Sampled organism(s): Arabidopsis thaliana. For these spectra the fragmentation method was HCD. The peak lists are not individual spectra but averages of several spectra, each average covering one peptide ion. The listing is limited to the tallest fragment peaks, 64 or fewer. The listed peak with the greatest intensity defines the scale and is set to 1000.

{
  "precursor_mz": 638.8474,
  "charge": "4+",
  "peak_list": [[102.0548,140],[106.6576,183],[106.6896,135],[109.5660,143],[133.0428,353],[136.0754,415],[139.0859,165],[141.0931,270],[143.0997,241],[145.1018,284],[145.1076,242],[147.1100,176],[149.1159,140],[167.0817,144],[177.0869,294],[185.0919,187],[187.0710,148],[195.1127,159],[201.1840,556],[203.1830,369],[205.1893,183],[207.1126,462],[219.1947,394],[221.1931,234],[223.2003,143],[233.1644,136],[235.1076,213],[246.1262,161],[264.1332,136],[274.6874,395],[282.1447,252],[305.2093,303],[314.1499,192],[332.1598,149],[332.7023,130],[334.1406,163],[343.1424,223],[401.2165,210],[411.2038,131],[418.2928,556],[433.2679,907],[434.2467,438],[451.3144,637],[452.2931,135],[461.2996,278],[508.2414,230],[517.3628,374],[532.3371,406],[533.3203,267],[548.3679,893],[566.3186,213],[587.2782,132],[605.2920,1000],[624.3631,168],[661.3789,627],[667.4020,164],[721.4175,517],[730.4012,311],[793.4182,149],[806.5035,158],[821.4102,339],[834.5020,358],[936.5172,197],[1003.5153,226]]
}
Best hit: [+304.2054]-QVQ[+0.9840]C[+57.0215]ISFIAYK[+304.2054]PPSFTG (80%) / [+304.2054]-Q[+0.9840]VQC[+57.0215]ISFIAYK[+304.2054]PPSFTG (20%)
Protein's organism: Arabidopsis thaliana
Labelled peaks, assuming the first: 177.09: y_2+ | 508.24: y_5+ | 605.29: y_6+ | 433.27: b_1+ | 532.34: b_2+ | 661.38: b_3+ | 821.41: b_4+ | 587.28: y_6-H2O+ | 1003.52: b_6-H2O+ | 793.42: a_4+ | 264.13: int(PPS-H2O) | 282.14: int(PPS) | 314.15: int(PSF-H2O) | 332.16: int(PSF) | 667.40: int(AYK[+304.2054]) | 133.04: imm. C(cam) | 136.08: imm. Y | 305.21: tag ion